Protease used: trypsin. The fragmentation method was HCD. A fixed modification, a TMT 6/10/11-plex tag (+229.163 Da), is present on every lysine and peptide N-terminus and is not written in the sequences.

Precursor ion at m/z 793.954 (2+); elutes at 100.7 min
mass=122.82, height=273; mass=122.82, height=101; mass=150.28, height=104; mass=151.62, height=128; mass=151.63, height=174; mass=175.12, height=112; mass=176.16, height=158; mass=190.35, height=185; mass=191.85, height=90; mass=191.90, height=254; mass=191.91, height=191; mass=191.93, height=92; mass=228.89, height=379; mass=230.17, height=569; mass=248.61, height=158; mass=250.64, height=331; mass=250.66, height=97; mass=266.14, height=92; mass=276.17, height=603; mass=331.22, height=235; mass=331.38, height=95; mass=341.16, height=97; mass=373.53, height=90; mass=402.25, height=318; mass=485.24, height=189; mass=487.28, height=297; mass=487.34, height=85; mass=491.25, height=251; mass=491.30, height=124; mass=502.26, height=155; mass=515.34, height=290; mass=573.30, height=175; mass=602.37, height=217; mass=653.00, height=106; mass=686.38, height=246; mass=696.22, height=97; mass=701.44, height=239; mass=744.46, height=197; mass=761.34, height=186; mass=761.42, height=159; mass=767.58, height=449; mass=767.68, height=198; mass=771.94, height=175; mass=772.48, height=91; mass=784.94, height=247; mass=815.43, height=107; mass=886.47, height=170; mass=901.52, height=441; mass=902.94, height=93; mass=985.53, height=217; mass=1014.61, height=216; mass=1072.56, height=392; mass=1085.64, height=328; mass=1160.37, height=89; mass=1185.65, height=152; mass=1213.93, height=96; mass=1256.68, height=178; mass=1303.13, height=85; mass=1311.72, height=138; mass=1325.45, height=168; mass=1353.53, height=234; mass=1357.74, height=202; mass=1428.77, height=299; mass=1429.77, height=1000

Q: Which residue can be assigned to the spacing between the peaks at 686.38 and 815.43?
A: gap=129.05; residue=glutamate (E); residue mass=129.04

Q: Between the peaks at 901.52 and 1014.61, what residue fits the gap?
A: The separation is 113.09, consistent with leucine or isoleucine (L/I) at residue mass 113.08.

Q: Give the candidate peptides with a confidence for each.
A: TALSVAEIAPETR
Probability: 0.99

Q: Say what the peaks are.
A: y1 at 175.12, intact tag at 230.17, y2 at 276.17, b1 at 331.22, b2 at 402.25, y4-NH3 at 485.24, a3 at 487.34, y4 at 502.26, b3 at 515.34, y5 at 573.30, b4 at 602.37, y6 at 686.38, b5 at 701.44, b6 at 772.48, precursor-H2O^2 at 784.94, y7 at 815.43, y8 at 886.47, b7 at 901.52, y9 at 985.53, b8 at 1014.61, y10 at 1072.56, b9 at 1085.64, y11 at 1185.65, y12 at 1256.68, b11 at 1311.72

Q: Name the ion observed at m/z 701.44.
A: Ion: b5. m/z: 701.44. Corresponds to the first 5 residues (TALSV), charge 1+.

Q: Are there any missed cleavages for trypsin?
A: No.